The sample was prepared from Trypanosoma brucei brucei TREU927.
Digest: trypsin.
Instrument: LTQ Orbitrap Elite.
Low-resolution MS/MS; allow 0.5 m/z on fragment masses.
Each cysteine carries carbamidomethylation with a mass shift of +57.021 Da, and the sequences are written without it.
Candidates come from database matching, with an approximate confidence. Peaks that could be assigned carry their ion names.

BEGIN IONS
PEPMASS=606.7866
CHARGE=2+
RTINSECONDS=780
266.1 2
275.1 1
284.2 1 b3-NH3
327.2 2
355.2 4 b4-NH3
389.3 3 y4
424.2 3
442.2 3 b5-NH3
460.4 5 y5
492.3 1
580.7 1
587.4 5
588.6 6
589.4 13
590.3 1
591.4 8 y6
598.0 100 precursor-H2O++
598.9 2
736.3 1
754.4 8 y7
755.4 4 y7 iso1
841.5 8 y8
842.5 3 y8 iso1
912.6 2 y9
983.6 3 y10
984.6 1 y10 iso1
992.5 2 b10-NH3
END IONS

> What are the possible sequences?
QTAASYMANAGK, probability 99%

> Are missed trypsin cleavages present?
The peptide contains none.